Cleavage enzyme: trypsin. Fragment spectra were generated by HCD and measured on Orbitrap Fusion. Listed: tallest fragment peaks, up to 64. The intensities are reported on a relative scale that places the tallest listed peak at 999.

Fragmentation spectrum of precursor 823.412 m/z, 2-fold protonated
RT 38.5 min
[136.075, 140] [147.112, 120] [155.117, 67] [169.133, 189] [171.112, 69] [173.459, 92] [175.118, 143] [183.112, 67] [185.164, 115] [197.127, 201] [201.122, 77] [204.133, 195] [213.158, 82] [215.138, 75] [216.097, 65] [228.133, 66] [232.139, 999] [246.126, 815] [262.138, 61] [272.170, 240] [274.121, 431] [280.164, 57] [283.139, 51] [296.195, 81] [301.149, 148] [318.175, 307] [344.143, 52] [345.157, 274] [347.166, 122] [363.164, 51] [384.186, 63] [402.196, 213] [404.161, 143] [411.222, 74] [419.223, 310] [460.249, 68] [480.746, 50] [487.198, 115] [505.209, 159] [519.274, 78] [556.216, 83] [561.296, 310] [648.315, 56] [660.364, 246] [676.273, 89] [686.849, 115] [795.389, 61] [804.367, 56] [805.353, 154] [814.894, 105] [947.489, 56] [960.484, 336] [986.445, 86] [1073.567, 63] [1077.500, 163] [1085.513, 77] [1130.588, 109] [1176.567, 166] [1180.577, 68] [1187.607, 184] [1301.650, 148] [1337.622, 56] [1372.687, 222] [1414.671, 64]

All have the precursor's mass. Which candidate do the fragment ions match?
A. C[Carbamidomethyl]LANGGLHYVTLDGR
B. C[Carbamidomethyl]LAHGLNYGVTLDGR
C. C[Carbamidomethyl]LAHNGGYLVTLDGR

C[Carbamidomethyl]LANGGLHYVTLDGR, candidate A.

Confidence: high, 99%
Fragment matches:
m/z 136.075: Imm-Y
m/z 171.112: int GL
m/z 175.118: y1
m/z 183.112: int VT-H2O
m/z 197.127: int TL-H2O
m/z 201.122: int VT
m/z 215.138: int TL
m/z 228.133: int GGL
m/z 232.139: y2
m/z 246.126: a2
m/z 274.121: b2
m/z 345.157: b3
m/z 347.166: y3
m/z 460.249: y4
m/z 480.746: y8 2+
m/z 556.216: b6-NH3
m/z 561.296: y5
m/z 660.364: y6
m/z 686.849: y13 2+
m/z 814.894: precursor-NH3 2+
m/z 960.484: y8
m/z 986.445: b9
m/z 1073.567: y9
m/z 1085.513: b10
m/z 1130.588: y10
m/z 1187.607: y11
m/z 1301.650: y12
m/z 1372.687: y13
m/z 1414.671: b13